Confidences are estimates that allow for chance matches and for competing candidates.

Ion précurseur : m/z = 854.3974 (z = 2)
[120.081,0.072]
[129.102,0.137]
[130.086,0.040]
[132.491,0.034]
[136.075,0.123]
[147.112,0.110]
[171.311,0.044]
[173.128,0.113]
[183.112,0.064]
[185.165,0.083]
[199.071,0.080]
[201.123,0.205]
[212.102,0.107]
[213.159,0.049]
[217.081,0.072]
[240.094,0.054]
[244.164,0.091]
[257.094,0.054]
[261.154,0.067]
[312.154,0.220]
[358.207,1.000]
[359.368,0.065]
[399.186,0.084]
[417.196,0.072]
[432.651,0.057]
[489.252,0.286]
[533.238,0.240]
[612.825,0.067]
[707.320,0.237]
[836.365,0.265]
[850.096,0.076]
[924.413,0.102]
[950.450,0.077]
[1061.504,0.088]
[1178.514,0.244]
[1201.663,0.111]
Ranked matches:
#1 ISESLDNLESMMPNK	99%
Chemical formula: C70H118N18O27S2 | Calculated monoisotopic mass: 1706.7855 Da | Protein's organism: Homo sapiens | Neutral mass: 1706.780 Da
Interpreted peaks: {"129.102": "y1-H2O", "130.086": "y1-NH3", "147.112": "y1", "173.128": "a2", "183.112": "b2-H2O", "199.071": "int. SE-H2O", "201.123": "b2", "212.102": "int. PN", "217.081": "int. SE", "261.154": "y2", "312.154": "b3-H2O", "358.207": "y3", "399.186": "b4-H2O", "417.196": "b4", "489.252": "y4", "707.320": "y6", "836.365": "y7", "1178.514": "y10"}

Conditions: Sample source (organism): Homo sapiens. Sample conditions: strain: K562; treatment: none (nuclear proteome); extract: nuclear extract, FASP digest; method: label-free, SAX fractionation; fraction: SAX pH 4. Method used for fragmentation: HCD.